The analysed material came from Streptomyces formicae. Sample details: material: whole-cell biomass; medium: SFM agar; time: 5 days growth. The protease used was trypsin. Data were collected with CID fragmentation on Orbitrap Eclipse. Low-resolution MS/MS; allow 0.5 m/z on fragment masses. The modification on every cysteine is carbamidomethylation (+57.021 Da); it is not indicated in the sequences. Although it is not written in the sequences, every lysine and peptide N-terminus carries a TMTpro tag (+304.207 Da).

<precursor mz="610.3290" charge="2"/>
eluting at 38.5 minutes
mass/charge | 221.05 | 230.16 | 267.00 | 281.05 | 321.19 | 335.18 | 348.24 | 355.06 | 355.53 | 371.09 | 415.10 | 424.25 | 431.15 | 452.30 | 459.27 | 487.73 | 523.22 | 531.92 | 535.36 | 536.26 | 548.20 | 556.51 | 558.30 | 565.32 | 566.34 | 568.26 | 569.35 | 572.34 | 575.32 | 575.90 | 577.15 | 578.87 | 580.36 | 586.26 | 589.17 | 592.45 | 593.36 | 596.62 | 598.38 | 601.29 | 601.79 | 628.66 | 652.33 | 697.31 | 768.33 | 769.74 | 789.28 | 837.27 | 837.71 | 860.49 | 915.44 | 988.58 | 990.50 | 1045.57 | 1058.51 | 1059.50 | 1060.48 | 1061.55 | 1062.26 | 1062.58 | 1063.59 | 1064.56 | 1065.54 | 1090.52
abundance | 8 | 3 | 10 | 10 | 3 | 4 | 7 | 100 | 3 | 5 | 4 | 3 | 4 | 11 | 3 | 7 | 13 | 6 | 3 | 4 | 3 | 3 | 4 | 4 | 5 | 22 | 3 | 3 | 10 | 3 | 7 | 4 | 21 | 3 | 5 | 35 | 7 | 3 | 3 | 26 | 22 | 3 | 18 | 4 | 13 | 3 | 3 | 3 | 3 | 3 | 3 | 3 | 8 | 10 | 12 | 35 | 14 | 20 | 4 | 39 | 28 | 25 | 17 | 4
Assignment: FAEHAGGAR
Certainty: secure, 99%
Runners-up: none in contention
Modified residues: only the fixed ones
Formula: C47[13C]7H83N15[15N]2O15
Calculated mass: 1218.6430 Da
Explained intensity: 20%
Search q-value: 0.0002
Neutral mass: 1218.643 Da
Fragment matches:
- 424.25: a1
- 431.15: y5
- 452.30: b1
- 523.22: b2
- 568.26: y6
- 569.35: y6 M+1
- 601.29: precursor-H2O^2
- 652.33: b3
- 697.31: y7
- 768.33: y8
- 789.28: b4
- 860.49: b5
- 1045.57: b8